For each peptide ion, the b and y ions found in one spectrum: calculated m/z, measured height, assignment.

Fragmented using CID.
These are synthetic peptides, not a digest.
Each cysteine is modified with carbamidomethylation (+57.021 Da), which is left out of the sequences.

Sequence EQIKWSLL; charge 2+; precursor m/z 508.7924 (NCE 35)
245.186 22 y2
258.108 7 b2
332.218 11 y3
371.193 7 b3
380.242 3 y6(2+)
386.703 3 b6(2+)
443.245 22 b7(2+)
444.271 12 y7(2+)
499.287 79 b4
518.297 45 y4
646.392 100 y5
759.476 32 y6
772.399 4 b6
885.483 16 b7

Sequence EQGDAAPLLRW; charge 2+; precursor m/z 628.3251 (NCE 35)
205.097 2 y1
258.108 2 b2
315.130 1 b3
361.198 20 y2
474.282 7 y3
501.194 2 b5
526.280 6 b10(2+)
572.231 8 b6
587.366 2 y4
684.419 100 y5
755.456 22 y6
826.493 8 y7
895.452 2 b9
941.520 1 y8
998.542 8 y9
1051.553 2 b10

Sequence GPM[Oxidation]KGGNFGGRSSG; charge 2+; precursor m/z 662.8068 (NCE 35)
302.117 11 b3
430.212 11 b4
463.226 5 y5
512.252 21 y11(2+)
520.247 16 y6
538.259 16 b11(2+)
585.770 26 y12(2+)
625.291 11 b13(2+)
634.296 11 y13(2+)
781.359 11 y8
805.366 5 b8
838.380 26 y9
895.402 100 y10
1023.497 32 y11